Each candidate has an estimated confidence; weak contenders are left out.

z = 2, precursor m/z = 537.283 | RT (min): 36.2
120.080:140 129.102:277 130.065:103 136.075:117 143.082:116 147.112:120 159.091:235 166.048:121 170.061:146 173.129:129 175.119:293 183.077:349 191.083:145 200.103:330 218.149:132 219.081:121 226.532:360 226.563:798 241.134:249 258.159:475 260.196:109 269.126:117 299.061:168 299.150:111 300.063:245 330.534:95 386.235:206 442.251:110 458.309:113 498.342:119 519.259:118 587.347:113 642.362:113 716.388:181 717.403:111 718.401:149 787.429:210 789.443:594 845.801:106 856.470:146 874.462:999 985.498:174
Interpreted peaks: y1+ +R (175.119), y4+ +LLG (458.309), y5+ +E (587.347), y6+ +E (716.388), y7+ +A (787.429), y8+ +S (874.462), b2+ +AQ (200.103), y9-NH3+ (985.498), b2-NH3+ (183.077), b3-H2O+ (269.126)
Match: AQSAEELLGR [99%]
Explained intensity: 31% | Backbone bonds with an ion: 6 of 9 | Protein: Transcription elongation factor Spt6 (FOMPIDRAFT_1024572, S8E185) | Location: 561-570 | Neutral mass: 1072.551 Da | Residues whose order the peaks leave open: A1-Q2, L7-G9

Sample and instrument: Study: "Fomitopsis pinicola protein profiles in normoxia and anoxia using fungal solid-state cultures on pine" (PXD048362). This one is from Fomitopsis pinicola. Shotgun proteomics compared the brown-rot fungus Fomitopsis pinicola grown in solid-state culture on pine wood under normoxia (air) and anoxia (nitrogen). The aim was to characterise the molecular changes, including wood-degrading enzymes, induced by each atmosphere. Digestion protease: trypsin. Spectrometer: Orbitrap Exploris 480.